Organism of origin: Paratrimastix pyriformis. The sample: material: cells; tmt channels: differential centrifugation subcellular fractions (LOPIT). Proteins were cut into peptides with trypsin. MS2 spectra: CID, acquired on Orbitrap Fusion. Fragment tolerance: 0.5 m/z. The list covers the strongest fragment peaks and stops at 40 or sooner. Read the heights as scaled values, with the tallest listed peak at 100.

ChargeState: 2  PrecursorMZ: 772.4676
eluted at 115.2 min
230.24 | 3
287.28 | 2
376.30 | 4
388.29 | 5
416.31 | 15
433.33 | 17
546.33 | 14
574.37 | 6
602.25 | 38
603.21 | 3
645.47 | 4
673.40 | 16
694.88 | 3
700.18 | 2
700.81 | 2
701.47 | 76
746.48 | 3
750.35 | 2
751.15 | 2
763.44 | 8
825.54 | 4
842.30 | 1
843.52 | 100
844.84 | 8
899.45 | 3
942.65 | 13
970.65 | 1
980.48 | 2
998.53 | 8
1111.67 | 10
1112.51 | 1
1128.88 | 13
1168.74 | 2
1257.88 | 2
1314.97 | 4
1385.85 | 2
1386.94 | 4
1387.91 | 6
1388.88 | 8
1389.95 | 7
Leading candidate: (+229.16)-GEWVPTVIGK(+229.16) (confidence 99%)
Mods: a TMT 6/10/11-plex tag on the N-terminus and a TMT 6/10/11-plex tag on K10
Calculated mass: 1542.9176 Da
Precursor error: +2.0 ppm
Cleavages seen: 9 of 9
Observed mass: 1542.921 Da
Annotated peaks:
287.28 b1
376.30 y1
388.29 a2
416.31 b2
433.33 y2
546.33 y3
574.37 a3
602.25 b3
603.21 b3 M+1
645.47 y4
673.40 a4
701.47 b4
746.48 y5
763.44 parent-18(2+)
825.54 y6-18
843.52 y6
899.45 b6
942.65 y7
980.48 b7-18
998.53 b7
1111.67 b8
1112.51 b8 M+1
1128.88 y8
1168.74 b9